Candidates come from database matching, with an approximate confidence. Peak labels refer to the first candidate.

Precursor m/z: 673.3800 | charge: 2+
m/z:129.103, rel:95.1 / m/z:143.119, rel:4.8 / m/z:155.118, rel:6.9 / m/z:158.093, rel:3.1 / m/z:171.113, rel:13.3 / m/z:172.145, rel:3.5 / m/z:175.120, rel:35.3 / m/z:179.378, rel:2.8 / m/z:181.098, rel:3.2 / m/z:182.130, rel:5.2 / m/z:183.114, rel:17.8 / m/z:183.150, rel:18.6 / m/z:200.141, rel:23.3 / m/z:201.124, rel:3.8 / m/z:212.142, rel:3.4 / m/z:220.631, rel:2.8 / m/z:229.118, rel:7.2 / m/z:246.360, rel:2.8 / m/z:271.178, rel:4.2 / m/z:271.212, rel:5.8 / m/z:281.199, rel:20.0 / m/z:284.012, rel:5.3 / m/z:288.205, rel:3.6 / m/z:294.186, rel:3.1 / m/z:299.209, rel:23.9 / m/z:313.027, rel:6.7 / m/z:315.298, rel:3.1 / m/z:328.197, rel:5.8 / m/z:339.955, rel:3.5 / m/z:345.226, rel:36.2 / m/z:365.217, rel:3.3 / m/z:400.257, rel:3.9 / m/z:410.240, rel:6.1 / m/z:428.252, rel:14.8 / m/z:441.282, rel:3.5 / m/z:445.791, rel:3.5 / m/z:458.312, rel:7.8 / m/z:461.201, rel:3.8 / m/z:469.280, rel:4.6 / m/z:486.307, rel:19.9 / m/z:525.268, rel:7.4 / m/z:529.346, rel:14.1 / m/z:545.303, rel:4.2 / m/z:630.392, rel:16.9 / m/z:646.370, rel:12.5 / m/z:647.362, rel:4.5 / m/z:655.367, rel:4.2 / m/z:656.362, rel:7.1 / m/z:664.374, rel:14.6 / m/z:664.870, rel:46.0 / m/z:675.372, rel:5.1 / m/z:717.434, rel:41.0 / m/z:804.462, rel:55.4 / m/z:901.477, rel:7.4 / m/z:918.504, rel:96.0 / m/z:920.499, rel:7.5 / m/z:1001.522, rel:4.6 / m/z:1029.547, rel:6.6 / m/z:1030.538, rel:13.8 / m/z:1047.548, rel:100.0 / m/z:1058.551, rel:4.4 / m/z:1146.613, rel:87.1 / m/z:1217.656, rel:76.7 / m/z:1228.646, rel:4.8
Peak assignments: 175.120 is y1 +R, 288.205 is y2 +I, 345.226 is y3 +G, 458.312 is y4 +I, 529.346 is y5 +A, 630.392 is y6 +T, 717.434 is y7 +S, 804.462 is y8 +S, 918.504 is y9 +N, 1047.548 is y10 +E, 1146.613 is y11 +V, 1217.656 is y12 +A, 200.141 is b2 +KA, 299.209 is b3 +V, 428.252 is b4 +E, 1001.522 is b10, 1058.551 is b11 +G, 158.093 is y1-NH3, 271.178 is y2-NH3, 328.197 is y3-NH3, 441.282 is y4-NH3, 901.477 is y9-NH3, 1029.547 is y10-H2O, 182.130 is b2-H2O, 183.114 is b2-NH3, 281.199 is b3-H2O, 410.240 is b4-H2O, 525.268 is b5-NH3, 172.145 is a2, 271.212 is a3, 400.257 is a4, 664.374 is precursor-H2O(2+), 664.870 is precursor-NH3(2+), 143.119 is int AV-CO, 171.113 is int AV, 201.124 is int VE-CO, 229.118 is int VE
Call: KAVENSSTAIGIR - 99%
Molecular formula: C56H100N18O20
Theoretical neutral mass: 1344.7361 Da
Precursor error: +6.9 ppm
Cleavages seen: 12 of 12
Source protein: Proteasome subunit alpha type-3 (PSMA3, P25788)
Residues: 29-41
Precursor neutral mass: 1344.745 Da
Stretches of unproven order: none

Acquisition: Material from Homo sapiens was analysed. Fragmentation mode: HCD.